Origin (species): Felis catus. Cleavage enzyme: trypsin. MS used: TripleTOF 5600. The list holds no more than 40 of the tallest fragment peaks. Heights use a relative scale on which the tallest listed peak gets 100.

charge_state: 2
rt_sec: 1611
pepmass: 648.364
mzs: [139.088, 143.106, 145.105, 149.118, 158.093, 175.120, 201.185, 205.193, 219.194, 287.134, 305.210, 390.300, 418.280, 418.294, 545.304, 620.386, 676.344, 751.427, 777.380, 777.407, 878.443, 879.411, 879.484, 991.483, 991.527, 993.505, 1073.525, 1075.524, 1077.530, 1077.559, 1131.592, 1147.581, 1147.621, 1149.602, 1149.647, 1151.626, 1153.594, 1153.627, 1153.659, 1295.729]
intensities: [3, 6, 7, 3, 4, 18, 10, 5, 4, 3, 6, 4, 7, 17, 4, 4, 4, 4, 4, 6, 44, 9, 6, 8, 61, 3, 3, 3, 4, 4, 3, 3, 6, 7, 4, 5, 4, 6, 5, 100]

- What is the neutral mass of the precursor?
  Multiplying (m/z − 1.00728) by 2 gives a neutral mass of 1294.713 Da.

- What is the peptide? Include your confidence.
  [iTRAQ8plex]-ITTMQLER
Chance of being right: 99%

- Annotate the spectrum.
  175.12 = y1; 545.30 = y4; 676.34 = y5; 777.38 = y6; 878.44 = y7; 418.29 = b1; 620.39 = b3; 751.43 = b4; 879.48 = b5; 158.09 = y1-NH3; 287.13 = y2-NH3; 390.30 = a1; 1295.73 = parent; 305.21 = whole tag